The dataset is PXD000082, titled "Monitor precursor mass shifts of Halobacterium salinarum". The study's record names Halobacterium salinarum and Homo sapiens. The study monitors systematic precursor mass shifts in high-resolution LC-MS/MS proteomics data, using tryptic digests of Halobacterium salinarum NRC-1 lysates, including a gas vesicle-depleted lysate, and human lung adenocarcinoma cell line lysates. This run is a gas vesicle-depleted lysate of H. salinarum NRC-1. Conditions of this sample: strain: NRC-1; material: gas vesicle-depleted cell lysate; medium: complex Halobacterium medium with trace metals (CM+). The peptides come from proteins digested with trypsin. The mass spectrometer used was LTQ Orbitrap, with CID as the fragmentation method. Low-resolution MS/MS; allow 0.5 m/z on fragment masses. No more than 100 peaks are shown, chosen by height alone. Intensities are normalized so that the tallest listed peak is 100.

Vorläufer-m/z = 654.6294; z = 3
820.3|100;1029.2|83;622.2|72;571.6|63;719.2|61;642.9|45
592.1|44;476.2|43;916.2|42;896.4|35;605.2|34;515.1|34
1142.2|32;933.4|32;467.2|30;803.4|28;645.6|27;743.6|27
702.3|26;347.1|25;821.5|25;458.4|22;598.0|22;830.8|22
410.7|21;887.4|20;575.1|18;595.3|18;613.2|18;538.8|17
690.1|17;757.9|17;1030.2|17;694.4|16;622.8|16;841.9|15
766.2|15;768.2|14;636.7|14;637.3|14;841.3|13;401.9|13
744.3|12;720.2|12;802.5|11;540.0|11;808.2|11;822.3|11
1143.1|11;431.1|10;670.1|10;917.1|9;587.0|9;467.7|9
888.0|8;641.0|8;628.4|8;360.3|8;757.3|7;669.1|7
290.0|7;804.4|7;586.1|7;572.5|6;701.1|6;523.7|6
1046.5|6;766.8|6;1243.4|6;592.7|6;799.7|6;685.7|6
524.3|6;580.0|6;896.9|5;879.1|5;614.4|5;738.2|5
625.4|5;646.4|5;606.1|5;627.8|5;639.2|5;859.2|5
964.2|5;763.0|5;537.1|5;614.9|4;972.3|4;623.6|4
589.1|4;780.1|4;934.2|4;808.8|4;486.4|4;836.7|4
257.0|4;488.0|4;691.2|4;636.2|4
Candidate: AVMEGSDPEIITNEEGDR
Est. probability: 99%
Formula: C79H128N22O34S | Error: -1.0 ppm | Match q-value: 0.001 | Source protein: Chaperone protein DnaK (dnaK, Q9HRY2) | Species: Halobacterium salinarum | Neutral mass: 1960.866 Da | Peptide ends: one end was not made by the enzyme | Stretches of unproven order: A1-V2, P8-E9, D17-R18
Peak assignments: 290.0 [y2], 347.1 [y3], 410.7 [y7^2], 431.1 [b4], 467.2 [y8^2], 476.2 [y4], 488.0 [b5], 515.1 [b10^2], 523.7 [y9^2], 571.6 [b11^2], 575.1 [b6], 605.2 [y5], 606.1 [y5 M+1], 613.2 [b12-H2O^2], 622.2 [b12^2], 636.7 [y11^2], 690.1 [b7], 691.2 [b7 M+1], 694.4 [y12^2], 719.2 [y6], 720.2 [y6 M+1], 744.3 [b14^2], 766.2 [y14^2], 808.2 [b15^2], 820.3 [y7], 821.5 [y7 M+1], 830.8 [y15^2], 887.4 [y16-H2O^2], 896.4 [y16^2], 916.2 [b9], 917.1 [b9 M+1], 933.4 [y8], 934.2 [y8 M+1], 1046.5 [y9], 1243.4 [b12]